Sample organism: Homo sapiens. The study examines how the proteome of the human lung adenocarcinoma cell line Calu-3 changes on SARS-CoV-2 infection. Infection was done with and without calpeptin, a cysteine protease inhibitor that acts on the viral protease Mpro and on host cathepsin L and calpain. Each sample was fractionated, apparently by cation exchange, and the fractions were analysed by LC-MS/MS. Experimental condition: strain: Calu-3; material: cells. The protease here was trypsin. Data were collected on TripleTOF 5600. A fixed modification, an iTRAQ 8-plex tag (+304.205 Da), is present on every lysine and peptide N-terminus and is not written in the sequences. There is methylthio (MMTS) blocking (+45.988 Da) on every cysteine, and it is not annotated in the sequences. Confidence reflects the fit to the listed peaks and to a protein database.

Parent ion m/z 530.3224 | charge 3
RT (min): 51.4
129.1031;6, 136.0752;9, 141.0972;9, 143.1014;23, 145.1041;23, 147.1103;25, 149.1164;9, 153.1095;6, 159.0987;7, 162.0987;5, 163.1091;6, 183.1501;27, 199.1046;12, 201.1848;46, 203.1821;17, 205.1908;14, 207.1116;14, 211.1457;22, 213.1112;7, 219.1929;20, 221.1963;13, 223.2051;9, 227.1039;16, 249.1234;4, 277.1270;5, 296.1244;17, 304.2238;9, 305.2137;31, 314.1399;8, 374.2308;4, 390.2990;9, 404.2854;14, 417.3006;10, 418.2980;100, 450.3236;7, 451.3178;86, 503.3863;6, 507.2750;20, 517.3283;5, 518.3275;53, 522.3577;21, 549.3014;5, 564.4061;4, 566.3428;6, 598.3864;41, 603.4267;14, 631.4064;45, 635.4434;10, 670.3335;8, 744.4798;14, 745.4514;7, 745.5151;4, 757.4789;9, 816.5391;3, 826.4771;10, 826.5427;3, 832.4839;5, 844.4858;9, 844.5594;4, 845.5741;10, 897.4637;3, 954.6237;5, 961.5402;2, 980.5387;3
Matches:
- ILPESFFK (99%)
Chemical formula: C63[13C]14H121N15[15N]2O18 | Calculated mass: 1587.9486 Da | Intensity explained: 30% | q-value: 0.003 | Taxon: Homo sapiens | Precursor neutral mass: 1587.945 Da | Stretches of unproven order: L2-P3
Matched peaks:
tag ion	305.21
a1	390.30
b1	418.30
y1	451.32
a2	503.39
y2	598.39
y3	745.45
b4	757.48
y4	832.48
y5	961.54